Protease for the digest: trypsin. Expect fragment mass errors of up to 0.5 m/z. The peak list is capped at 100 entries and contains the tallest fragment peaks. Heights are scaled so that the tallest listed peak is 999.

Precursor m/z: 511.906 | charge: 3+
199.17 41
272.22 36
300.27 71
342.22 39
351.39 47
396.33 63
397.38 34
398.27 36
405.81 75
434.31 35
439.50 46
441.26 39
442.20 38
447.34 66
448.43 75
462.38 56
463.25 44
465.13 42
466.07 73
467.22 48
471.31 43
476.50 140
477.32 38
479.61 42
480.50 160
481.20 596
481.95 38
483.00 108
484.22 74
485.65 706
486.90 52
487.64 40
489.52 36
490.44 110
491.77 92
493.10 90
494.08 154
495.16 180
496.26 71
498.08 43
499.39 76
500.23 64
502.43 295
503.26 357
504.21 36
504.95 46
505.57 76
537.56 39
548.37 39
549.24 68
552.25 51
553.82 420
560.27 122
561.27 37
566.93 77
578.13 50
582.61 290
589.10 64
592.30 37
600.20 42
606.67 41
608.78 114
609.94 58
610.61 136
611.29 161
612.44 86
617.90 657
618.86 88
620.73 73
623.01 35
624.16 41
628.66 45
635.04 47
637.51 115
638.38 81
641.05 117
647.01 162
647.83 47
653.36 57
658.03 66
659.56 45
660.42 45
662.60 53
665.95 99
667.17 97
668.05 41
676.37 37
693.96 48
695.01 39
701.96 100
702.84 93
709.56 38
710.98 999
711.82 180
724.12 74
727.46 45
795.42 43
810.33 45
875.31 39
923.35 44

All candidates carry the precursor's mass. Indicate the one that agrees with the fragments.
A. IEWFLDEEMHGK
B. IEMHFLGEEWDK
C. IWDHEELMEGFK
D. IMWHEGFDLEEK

The answer is C.

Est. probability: 99%
Fragment matches:
ion	m/z
y5+	611.29
y8++	491.77
y9++	560.27
y10++	617.90
y11++	710.98
b2+	300.27
b4+	552.25
b6+	810.33
b7+	923.35
y10-H2O++	608.78
y11-H2O++	701.96
y5+ isotope	612.44